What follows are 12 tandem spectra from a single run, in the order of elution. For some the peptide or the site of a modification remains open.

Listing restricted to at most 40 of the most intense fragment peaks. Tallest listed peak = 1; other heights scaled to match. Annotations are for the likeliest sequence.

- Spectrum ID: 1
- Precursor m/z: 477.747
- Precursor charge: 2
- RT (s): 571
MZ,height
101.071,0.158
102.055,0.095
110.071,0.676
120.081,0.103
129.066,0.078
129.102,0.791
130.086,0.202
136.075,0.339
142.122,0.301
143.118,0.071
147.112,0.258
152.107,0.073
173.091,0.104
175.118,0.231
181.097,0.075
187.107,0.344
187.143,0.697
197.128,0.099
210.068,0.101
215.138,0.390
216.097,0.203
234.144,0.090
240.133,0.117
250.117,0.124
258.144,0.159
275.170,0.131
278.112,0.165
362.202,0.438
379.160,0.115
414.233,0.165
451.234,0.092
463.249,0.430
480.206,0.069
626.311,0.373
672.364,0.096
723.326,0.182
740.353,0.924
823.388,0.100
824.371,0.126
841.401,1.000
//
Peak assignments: 147.11 = y1 +K, 275.17 = y2 +Q, 362.20 = y3 +S, 463.25 = y4 +T, 626.31 = y5 +Y, 740.35 = y6 +N, 841.40 = y7 +T, 215.14 = b2 +IT, 129.10 = y1-18, 130.09 = y1-17, 258.14 = y2-17, 723.33 = y6-17, 823.39 = y7-18, 824.37 = y7-17, 197.13 = b2-18, 187.14 = a2, 216.10 = int TN, 250.12 = int NY-28, 278.11 = int NY, 379.16 = int TNY, 480.21 = int TNYT, 101.07 = immonium Q, 136.08 = immonium Y
Peptide matches:
1. ITNYTSQK: 0.99
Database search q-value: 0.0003
Order not fixed by the main ion series: none

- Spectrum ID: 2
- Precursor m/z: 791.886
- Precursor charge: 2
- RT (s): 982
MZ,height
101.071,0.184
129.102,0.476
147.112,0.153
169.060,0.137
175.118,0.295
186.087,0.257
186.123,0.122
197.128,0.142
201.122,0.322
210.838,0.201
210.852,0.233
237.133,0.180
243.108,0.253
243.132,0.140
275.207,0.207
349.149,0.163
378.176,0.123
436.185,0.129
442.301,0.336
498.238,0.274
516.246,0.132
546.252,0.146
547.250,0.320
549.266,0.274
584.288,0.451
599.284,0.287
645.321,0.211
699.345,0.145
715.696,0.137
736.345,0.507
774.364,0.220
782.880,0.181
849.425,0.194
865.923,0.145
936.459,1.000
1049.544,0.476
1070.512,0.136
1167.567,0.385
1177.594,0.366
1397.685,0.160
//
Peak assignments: 175.12 = y1 +R, 498.24 = y4 +HGE, 599.28 = y5 +T, 736.35 = y6 +H, 849.43 = y7 +I, 936.46 = y8 +S, 1049.54 = y9 +I, 1177.59 = y10 +Q, 1397.69 = y12 +GY, 699.35 = y12^2, 186.09 = b2 +GQ, 243.11 = b3 +G, 169.06 = b2-17, 782.88 = parent-18^2, 201.12 = int IS, 349.15 = int QGY, 101.07 = immonium Q
Peptide matches:
1. GQGYQISIHTHGER: 0.99
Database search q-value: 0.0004
Order not fixed by the main ion series: G1-Q2, H11-E13

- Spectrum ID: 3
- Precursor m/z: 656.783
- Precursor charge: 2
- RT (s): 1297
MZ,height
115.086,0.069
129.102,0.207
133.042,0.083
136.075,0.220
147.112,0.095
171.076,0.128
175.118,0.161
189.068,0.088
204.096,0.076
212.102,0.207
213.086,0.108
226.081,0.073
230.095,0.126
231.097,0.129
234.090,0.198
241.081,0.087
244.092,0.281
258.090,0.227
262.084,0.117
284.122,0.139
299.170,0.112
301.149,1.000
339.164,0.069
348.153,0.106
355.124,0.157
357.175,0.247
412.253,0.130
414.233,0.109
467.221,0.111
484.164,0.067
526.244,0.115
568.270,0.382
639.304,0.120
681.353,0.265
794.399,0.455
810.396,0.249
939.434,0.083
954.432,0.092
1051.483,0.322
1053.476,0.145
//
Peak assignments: 147.11 = y1 +K, 794.40 = y8, 954.43 = y9 +C(cam), 1051.48 = y10 +P, 526.24 = y10^2, 262.08 = b2 +C(cam)T, 129.10 = y1-18, 133.04 = a1, 234.09 = a2
Peptide matches:
1. C(cam)TPC(cam)PAGSFSTK: 0.85
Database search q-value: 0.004
Order not fixed by the main ion series: C1-T2, P5-T11

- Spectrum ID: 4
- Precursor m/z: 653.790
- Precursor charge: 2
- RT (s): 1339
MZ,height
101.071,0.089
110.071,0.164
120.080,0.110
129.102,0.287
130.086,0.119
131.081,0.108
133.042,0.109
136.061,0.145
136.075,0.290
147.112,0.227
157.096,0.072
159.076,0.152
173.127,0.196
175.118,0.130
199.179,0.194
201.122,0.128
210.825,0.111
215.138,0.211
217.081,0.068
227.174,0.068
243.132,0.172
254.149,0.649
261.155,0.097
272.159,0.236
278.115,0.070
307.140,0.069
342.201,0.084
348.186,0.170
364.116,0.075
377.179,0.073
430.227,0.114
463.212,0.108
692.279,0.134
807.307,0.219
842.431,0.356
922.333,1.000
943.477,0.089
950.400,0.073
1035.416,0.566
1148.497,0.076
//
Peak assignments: 147.11 = y1 +K, 261.16 = y2 +N, 348.19 = y3 +S, 463.21 = y4 +D, 692.28 = y6 +ND, 807.31 = y7 +D, 922.33 = y8 +D, 1035.42 = y9 +L, 1148.50 = y10 +L, 159.08 = b2 +AS, 272.16 = b3 +L, 129.10 = y1-18, 130.09 = y1-17, 254.15 = b3-18, 131.08 = a2, 173.13 = int SL-28, 199.18 = int LL-28, 201.12 = int SL, 227.17 = int LL, 342.20 = int LLD
Peptide matches:
1. ASLLDDNDDSNK: 0.99
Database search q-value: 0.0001
Order not fixed by the main ion series: A1-S2, N7-D8

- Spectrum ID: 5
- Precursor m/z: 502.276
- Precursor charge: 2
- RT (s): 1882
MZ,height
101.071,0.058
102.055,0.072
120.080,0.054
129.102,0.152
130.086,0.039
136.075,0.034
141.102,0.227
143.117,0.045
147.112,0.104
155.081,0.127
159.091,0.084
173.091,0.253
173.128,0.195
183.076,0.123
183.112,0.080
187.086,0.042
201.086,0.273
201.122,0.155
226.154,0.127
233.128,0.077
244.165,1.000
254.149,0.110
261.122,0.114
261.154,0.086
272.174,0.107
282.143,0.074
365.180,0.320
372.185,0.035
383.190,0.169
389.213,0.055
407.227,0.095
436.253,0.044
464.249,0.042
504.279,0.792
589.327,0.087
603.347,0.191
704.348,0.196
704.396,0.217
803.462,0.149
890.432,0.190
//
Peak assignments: 147.11 = y1 +K, 244.17 = y2 +P, 407.23 = y3 +Y, 504.28 = y4 +P, 603.35 = y5 +V, 704.40 = y6 +T, 803.46 = y7 +V, 201.09 = b2 +EA, 129.10 = y1-18, 130.09 = y1-17, 226.15 = y2-18, 183.08 = b2-18, 282.14 = b3-18, 383.19 = b4-18, 102.06 = a1, 173.09 = a2, 173.13 = int VT-28, 183.11 = int VT-18, 201.12 = int VT, 233.13 = int PY-28, 261.12 = int PY, 136.08 = immonium Y
Peptide matches:
1. EAVTVPYPK: 0.99
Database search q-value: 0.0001
Order not fixed by the main ion series: E1-A2

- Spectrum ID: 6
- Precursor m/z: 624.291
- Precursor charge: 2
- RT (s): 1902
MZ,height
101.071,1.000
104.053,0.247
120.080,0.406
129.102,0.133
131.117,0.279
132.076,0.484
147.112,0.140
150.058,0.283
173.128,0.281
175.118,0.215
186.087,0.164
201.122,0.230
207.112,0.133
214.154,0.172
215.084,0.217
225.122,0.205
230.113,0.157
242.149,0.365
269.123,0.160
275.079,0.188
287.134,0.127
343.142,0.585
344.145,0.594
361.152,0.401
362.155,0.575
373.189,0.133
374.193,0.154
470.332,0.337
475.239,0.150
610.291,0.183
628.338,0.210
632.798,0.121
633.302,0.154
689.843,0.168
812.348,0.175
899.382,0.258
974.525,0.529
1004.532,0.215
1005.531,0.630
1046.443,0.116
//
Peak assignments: 175.12 = y1 +R, 610.29 = y5, 812.35 = y7 +SD, 899.38 = y8 +S, 1046.44 = y9 +F, 201.12 = b2 +LS, 173.13 = a2, 120.08 = immonium F
Peptide matches:
1. LSFSSDGTNYR via the M+1 peak: 0.85
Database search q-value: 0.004
Order not fixed by the main ion series: L1-S2, S5-D6, G7-Y10

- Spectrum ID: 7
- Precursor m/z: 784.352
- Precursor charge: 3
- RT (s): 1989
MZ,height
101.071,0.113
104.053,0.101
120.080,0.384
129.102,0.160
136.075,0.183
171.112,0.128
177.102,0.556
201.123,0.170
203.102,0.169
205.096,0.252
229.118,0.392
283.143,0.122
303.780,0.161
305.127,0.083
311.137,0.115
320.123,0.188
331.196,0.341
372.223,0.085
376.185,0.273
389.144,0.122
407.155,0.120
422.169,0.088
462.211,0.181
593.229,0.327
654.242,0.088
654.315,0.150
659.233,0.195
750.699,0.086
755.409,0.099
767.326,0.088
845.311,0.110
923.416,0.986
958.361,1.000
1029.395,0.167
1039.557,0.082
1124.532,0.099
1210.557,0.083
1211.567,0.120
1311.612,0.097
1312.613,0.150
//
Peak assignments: 331.20 = y3 +PSK, 654.32 = y6 +AHD, 923.42 = y9 +PGD, 462.21 = y9^2, 1210.56 = y12 +SSL, 1311.61 = y13 +T, 205.10 = b2 +GF, 320.12 = b3 +D, 407.16 = b4 +S, 129.10 = y1-18, 389.14 = b4-18, 177.10 = a2, 201.12 = int SL, 229.12 = int VE, 593.23 = int PGDAHD, 101.07 = immonium Q, 120.08 = immonium F, 1211.57 = y12 M+1, 1312.61 = y13 M+1
Peptide matches:
1. GFDSVETSSQTSSLPGDAHDPSK via the M+2 peak: 0.85
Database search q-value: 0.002
Order not fixed by the main ion series: G1-F2, V5-Q10, S12-L14, P15-D17, A18-D20, P21-K23

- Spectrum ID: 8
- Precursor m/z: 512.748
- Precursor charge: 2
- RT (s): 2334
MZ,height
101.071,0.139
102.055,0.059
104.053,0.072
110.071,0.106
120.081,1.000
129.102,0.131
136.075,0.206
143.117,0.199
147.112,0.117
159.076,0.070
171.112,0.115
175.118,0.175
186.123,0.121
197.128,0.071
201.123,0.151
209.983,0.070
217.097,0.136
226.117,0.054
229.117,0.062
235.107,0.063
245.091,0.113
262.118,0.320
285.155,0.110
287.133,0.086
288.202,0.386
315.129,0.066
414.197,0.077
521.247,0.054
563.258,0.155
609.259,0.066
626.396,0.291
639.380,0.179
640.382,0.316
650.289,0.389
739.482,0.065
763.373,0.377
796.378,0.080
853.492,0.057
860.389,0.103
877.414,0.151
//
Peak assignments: 175.12 = y1 +R, 288.20 = y2 +L, 563.26 = y4 +C(cam)D, 650.29 = y5 +S, 763.37 = y6 +L, 877.41 = y7 +N, 262.12 = b2 +FN, 860.39 = y7-17, 245.09 = b2-17, 201.12 = int LS, 229.12 = int DL, 120.08 = immonium F
Peptide matches:
1. FNLSC(cam)DLR: 0.99
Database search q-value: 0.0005
Order not fixed by the main ion series: C5-D6

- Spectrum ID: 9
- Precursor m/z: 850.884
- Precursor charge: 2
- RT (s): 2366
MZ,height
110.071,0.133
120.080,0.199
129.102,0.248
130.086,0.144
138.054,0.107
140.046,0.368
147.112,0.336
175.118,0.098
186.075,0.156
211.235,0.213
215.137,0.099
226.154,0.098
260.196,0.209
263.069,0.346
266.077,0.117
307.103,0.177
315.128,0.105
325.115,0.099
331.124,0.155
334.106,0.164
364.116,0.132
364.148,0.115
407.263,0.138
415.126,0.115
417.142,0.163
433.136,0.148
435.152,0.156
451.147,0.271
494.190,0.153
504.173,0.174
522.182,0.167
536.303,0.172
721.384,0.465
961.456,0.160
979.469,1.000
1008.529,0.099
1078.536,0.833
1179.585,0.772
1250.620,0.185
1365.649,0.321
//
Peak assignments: none
Peptide matches: no peptide assigned

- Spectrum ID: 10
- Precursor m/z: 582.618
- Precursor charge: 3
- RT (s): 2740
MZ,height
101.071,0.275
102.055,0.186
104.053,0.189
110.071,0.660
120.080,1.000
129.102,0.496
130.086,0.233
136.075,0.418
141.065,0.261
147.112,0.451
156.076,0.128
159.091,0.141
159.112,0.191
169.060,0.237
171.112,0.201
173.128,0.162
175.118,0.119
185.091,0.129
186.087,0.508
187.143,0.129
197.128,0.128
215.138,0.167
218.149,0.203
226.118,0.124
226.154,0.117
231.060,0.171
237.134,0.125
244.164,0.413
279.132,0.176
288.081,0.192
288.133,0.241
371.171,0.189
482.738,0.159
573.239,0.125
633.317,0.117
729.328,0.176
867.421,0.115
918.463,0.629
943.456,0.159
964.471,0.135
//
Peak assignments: 147.11 = y1 +K, 218.15 = y2 +A, 918.46 = y9, 186.09 = b2 +AN, 129.10 = y1-18, 130.09 = y1-17, 633.32 = y12-17^2, 169.06 = b2-17, 171.11 = int GI, 237.13 = int VH, 101.07 = immonium Q, 104.05 = immonium M, 110.07 = immonium H, 120.08 = immonium F
Peptide matches:
1. ANFMQVHPDFGNGIAK: 0.85
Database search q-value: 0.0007
Order not fixed by the main ion series: A1-N2, F3-H7, P8-I14

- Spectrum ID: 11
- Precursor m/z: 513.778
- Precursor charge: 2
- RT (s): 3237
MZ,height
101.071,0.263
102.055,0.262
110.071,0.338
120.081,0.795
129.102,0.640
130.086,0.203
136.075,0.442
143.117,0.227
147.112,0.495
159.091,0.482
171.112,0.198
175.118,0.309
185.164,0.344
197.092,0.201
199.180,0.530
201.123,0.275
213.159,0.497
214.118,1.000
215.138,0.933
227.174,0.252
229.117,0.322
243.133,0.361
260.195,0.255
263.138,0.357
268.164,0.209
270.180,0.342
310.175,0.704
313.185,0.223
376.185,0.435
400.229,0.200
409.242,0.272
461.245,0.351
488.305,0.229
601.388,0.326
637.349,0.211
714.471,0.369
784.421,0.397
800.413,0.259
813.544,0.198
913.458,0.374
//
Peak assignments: 147.11 = y1 +K, 310.18 = y2 +Y, 409.24 = y3 +V, 637.35 = y5 +DL, 784.42 = y6 +F, 913.46 = y7 +E, 243.13 = b2 +IE, 129.10 = y1-18, 130.09 = y1-17, 215.14 = a2, 376.19 = int FDL, 102.06 = immonium E, 120.08 = immonium F, 136.08 = immonium Y
Peptide matches:
1. IEFDLVYK: 0.99
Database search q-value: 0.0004
Order not fixed by the main ion series: D4-L5

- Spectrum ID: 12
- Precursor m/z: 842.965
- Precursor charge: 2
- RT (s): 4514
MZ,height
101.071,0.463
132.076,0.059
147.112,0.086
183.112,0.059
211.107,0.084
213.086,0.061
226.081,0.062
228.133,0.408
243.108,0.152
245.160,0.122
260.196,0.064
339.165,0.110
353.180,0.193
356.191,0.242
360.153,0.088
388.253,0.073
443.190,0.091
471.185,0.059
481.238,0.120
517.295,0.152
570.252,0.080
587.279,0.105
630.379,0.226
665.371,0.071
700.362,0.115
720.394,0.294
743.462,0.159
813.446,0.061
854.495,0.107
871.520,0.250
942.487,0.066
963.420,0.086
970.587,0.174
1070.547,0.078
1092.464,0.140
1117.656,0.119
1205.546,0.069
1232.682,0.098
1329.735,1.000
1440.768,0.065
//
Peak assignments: 147.11 = y1 +K, 260.20 = y2 +L, 388.25 = y3 +Q, 517.30 = y4 +E, 630.38 = y5 +L, 743.46 = y6 +I, 871.52 = y7 +Q, 970.59 = y8 +V, 1117.66 = y9 +F, 1232.68 = y10 +D, 1329.74 = y11 +P, 665.37 = y11^2, 228.13 = b2 +LN, 356.19 = b3 +Q, 854.50 = y7-17, 1440.77 = y12-17, 720.39 = y12-18^2, 211.11 = b2-17, 339.17 = b3-17, 213.09 = int PD, 243.11 = int NQ, 360.15 = int PDF, 587.28 = int PDFVQ, 700.36 = int PDFVQI, 101.07 = immonium Q
Peptide matches:
1. LNQPDFVQILEQLK: 0.99
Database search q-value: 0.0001
Order not fixed by the main ion series: L1-N2

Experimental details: The origin of the sample is Actinia fragacea. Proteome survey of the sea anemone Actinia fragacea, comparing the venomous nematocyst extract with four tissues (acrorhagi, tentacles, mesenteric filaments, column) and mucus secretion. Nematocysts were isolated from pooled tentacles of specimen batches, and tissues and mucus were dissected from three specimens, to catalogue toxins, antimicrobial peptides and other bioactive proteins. The sample: extract: SDT buffer protein extract, trypsin digest. Proteins were digested with trypsin. Which instrument and fragmentation? Q Exactive HF and HCD.